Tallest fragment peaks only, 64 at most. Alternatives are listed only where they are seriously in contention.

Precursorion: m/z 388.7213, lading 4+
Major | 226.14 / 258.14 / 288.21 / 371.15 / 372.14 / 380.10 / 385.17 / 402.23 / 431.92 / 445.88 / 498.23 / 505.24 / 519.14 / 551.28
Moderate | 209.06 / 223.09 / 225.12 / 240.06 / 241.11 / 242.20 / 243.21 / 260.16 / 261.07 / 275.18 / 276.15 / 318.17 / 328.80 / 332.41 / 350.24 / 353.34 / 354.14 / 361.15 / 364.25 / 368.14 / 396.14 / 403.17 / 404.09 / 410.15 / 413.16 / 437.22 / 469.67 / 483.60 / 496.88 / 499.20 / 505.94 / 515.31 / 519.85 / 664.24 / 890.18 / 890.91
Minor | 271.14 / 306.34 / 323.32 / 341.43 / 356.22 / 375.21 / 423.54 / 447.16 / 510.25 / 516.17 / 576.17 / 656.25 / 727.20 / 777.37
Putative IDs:
* LKREEYAFLNLR	99%
Chemical formula: C71H114N20O19
Precursor error: -0.5 ppm
Bond coverage: 6 of 11
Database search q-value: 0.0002
Protein's organism: Bacillus subtilis
Measured neutral mass: 1550.856 Da
Stretches of unproven order: L1-E5, L11-R12
Peak identities: 402.23: y3, 288.21: y2, 445.88: b7^2+, 519.14: b8^2+, 258.14: y4^2+, 403.17: y3 M+1, 515.31: y4, 328.80: b5^2+, 410.15: b6^2+, 225.12: b2-NH3, 656.25: b5 or y10^2+, 510.25: b4-NH3 or b8-H2O^2+, 271.14: y2-NH3

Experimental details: Origin (species): Bacillus subtilis subsp. subtilis NCIB 3610 = ATCC 6051 = DSM 10. Conditions of this sample: strain: NCIB 3610; material: pellicle biofilm cells; time: 32 h. Proteolytic enzyme: trypsin. The spectra were recorded with HCD fragmentation. Fragment masses are of low resolution, good to about 0.5 m/z.